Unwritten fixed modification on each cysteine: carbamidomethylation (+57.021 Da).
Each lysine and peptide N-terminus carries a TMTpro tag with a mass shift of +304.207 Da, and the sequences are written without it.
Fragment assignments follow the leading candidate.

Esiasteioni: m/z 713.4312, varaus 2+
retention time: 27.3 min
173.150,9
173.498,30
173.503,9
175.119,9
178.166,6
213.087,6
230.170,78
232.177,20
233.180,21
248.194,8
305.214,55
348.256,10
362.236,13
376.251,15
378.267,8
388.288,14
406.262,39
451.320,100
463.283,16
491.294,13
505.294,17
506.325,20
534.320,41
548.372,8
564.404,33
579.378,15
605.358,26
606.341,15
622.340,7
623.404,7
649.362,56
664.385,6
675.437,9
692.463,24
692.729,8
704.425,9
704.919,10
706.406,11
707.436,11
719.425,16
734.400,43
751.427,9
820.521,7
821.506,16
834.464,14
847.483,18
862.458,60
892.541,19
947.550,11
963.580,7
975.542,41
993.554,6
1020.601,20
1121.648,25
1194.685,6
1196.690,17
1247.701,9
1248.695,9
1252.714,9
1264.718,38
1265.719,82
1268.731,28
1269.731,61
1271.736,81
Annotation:
| m/z | ion |
|---|---|
| 451.320 | y1 |
| 564.404 | y2 |
| 692.463 | y4 |
| 821.506 | y5 |
| 892.541 | y6 |
| 963.580 | y7 |
| 1020.601 | y8 |
| 406.262 | b1 |
| 463.283 | b2 |
| 534.320 | b3 |
| 605.358 | b4 |
| 734.400 | b5 |
| 862.458 | b7 |
| 975.542 | b8 |
| 675.437 | y4-NH3 |
| 378.267 | a1 |
| 506.325 | a3 |
| 706.406 | a5 |
| 834.464 | a7 |
| 947.550 | a8 |
| 704.425 | p-H2O^2 |
| 704.919 | p-NH3^2 |
| 305.214 | tag ion |
What it could be:
#1 TGAAEGALK | 0.35
#2 TGAAEGLAK | 0.20
#3 TGAAELGAK | 0.15
Two adjacent residues could be the other way round.

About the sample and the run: Sample from Rattus norvegicus. Sample details: material: whole brain. The enzyme used for digestion was trypsin. Instrument: Orbitrap Fusion (fragmentation by HCD).